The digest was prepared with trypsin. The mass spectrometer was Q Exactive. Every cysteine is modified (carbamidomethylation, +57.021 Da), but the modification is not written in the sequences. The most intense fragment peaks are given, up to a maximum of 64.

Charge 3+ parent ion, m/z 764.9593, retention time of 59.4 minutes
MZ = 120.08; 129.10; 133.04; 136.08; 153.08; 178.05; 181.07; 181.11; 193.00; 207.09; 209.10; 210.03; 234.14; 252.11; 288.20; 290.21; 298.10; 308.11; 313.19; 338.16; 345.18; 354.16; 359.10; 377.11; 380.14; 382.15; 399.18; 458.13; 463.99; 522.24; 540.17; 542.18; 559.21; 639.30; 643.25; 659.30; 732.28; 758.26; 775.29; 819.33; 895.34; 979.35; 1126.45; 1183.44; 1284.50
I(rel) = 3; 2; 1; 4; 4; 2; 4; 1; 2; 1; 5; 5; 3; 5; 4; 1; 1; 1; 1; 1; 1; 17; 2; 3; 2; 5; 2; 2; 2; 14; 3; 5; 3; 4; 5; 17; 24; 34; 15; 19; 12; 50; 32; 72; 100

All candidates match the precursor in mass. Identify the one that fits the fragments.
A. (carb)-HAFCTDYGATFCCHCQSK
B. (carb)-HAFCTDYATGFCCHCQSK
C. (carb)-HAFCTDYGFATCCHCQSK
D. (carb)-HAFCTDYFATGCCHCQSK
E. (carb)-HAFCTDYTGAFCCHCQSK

B, (carb)-HAFCTDYATGFCCHCQSK. For the b and y ions, the match counts are 10 for A, 12 for B, 10 for C, 10 for D and 10 for E.

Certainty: strong, 90%
Peak annotations:
120.08 immonium F
129.10 y1-H2O
133.04 immonium C(cam)
136.08 immonium Y
153.08 a1
181.07 b1
234.14 y2
252.11 b2
298.10 int CH
308.11 int FC
345.18 y3-NH3
359.10 int CTD-H2O
377.11 int CTD
380.14 int TDY
399.18 b3
522.24 y4
559.21 b4
659.30 y5
775.29 b6
819.33 y6
979.35 y7
1183.44 y9
1284.50 y10